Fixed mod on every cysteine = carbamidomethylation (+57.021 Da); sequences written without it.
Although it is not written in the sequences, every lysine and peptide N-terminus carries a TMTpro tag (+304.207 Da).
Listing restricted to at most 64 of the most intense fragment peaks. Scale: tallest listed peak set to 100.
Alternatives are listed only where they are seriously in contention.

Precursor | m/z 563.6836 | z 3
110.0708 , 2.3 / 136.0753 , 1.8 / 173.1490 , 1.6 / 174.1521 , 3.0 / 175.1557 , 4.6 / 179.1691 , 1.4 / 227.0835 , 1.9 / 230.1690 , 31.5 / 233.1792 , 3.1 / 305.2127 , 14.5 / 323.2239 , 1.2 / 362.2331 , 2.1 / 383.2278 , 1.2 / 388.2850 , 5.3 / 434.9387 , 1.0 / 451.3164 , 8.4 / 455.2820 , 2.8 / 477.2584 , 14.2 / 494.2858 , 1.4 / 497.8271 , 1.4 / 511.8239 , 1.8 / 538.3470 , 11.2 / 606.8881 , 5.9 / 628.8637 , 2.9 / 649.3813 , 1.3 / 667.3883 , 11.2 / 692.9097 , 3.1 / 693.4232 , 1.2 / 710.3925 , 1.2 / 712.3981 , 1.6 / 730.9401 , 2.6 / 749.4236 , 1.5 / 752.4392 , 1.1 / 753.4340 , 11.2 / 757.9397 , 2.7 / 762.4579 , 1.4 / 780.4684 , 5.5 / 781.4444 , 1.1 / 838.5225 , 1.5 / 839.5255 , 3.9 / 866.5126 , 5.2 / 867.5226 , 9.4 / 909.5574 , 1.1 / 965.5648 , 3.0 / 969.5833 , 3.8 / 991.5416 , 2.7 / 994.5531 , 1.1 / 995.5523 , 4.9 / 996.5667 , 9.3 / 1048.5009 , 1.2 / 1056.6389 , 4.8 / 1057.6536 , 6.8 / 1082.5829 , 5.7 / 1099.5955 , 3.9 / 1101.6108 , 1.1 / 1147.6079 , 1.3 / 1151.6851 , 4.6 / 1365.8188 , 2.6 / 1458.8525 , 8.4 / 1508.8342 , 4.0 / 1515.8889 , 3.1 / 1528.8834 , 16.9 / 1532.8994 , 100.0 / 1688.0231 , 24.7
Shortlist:
#1 GDKIESK, 99%
Formula: C56[13C]21H132N12[15N]6O22; Monoisotopic mass: 1688.0290 Da; Error: -0.0 ppm; Bonds covered: 6 of 6; Source protein: Propionyl-CoA carboxylase alpha chain, mitochondrial (Pcca, P14882); Position in protein: 184-190; Protein's organism: Rattus norvegicus; Precursor neutral mass: 1688.029 Da; Peptide ends: one end was not made by the enzyme; Order not fixed by the main ion series: none
Peak labels:
m/z 451.3164: y1
m/z 538.3470: y2
m/z 667.3883: y3
m/z 780.4684: y4
m/z 606.8881: y5 2+
m/z 362.2331: b1
m/z 477.2584: b2
m/z 909.5574: b3
m/z 455.2820: b3 2+
m/z 511.8239: b4 2+
m/z 1151.6851: b5
m/z 649.3813: y3-H2O
m/z 762.4579: y4-H2O
m/z 305.2127: intact tag

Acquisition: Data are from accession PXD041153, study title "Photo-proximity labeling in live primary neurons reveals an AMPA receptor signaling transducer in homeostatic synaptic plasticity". Derived from Rattus norvegicus. The sample: material: primary neurons. Proteolysis: trypsin. Data acquired on Orbitrap Exploris 480. Fragments with a clear isotope pattern were recalculated as singly charged ions.